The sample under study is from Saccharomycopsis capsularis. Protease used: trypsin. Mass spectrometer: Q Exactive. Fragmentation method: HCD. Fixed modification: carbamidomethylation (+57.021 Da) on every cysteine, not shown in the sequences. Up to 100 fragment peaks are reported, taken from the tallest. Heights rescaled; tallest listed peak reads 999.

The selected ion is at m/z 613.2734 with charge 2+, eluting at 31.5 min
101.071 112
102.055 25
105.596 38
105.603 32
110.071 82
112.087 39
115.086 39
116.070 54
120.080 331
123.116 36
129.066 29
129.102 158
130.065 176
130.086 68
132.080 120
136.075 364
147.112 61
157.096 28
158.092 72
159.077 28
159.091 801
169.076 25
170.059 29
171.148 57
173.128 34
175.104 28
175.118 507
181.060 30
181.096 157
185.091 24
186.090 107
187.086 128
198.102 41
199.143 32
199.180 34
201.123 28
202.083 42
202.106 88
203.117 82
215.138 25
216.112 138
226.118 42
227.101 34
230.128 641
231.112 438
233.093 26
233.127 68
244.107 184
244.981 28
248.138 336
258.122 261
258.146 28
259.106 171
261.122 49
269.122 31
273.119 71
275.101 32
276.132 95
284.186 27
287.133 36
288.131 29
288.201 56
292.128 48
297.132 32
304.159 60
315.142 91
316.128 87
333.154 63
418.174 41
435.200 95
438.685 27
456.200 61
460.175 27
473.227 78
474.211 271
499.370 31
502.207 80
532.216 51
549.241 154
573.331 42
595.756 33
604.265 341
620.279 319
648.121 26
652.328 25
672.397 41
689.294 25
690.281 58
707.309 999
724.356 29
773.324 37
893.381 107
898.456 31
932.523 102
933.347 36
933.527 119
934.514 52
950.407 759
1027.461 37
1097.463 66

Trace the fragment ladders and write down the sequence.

With m/z 613.2734 and charge 2+, the precursor has a neutral mass of 1224.532 Da.

y-ion ladder, read starting at the C-terminus, from H2O plus a proton (19.018):
y1 175.118: +156.100 = R
y2 304.159: +129.041 = E
y3 435.200: +131.041 = M
y4 549.241: +114.041 = N
y5 620.279: +71.038 = A
y6 707.309: +87.030 = S
y7 893.381: +186.072 = W
y8 950.407: +57.026 = G
y9 1097.463: +147.056 = F
The whole peptide (MH+) lies 128.08 above the last y ion, matching Q

b series (read from the N-terminus; start 1.007, a proton):
b2 276.132: +275.125 = perhaps F + Q, or K + M(+15.99) (order unknown)
b3 333.154: +57.022 = G

The matched sequence, QFGWSANMER, has a theoretical mass of 1224.535 Da.

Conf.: almost certain
Fragment matches:
mz,ion
101.071,a1
102.055,imm. E
112.087,imm. R-NH3
120.080,imm. F
158.092,y1-NH3
159.091,imm. W
175.118,y1
216.112,GW-CO internal
244.107,GW internal
248.138,a2
258.122,b2-H2O
259.106,b2-NH3
273.119,SAN internal
276.132,b2
287.133,y2-NH3
304.159,y2
315.142,b3-H2O
316.128,b3-NH3
333.154,b3
418.174,y3-NH3
435.200,y3
438.685,y7-NH3^2
502.207,b4-NH3
532.216,y4-NH3
549.241,y4
604.265,precursor-H2O^2
620.279,y5
689.294,y6-H2O
690.281,y6-NH3
707.309,y6
773.324,b7-H2O
893.381,y7
950.407,y8
1097.463,y9